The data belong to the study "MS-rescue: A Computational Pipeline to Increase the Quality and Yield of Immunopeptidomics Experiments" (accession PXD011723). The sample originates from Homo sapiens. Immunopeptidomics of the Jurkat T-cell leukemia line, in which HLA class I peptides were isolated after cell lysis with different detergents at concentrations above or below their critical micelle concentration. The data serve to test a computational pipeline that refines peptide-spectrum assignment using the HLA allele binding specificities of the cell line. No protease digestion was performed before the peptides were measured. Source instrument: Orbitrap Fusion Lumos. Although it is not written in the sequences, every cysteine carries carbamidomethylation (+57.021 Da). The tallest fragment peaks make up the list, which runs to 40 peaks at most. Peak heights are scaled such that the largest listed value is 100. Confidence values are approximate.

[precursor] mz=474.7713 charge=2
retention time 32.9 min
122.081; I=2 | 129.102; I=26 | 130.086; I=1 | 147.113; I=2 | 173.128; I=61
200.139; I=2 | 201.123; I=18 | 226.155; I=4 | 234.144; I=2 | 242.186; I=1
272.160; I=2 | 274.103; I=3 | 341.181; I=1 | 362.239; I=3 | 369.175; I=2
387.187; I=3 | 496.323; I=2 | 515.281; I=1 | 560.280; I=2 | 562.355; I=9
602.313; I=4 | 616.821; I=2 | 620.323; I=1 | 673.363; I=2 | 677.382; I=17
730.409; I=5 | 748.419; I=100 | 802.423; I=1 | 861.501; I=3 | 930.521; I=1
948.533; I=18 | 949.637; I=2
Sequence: SIADSLKSK
Certainty: 0.99
Also possible: none found
Formula: C40H73N11O15
Calculated mass: 947.5288 Da
Precursor mass error: -0.8 ppm
Share of listed intensity explained: 92%
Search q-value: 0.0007
Measured neutral mass: 947.528 Da
Residues the ladder does not order: S5-L6
Assignments: y1 = 147.113; y2 = 234.144; y3 = 362.239; y5 = 562.355; y6 = 677.382; y7 = 748.419; y8 = 861.501; b2 = 201.123; b3 = 272.160; b4 = 387.187; b8 = 802.423; y1-H2O = 129.102; y1-NH3 = 130.086; y7-H2O = 730.409; b4-H2O = 369.175; a2 = 173.128; parent = 948.533; LK internal = 242.186; ADS internal = 274.103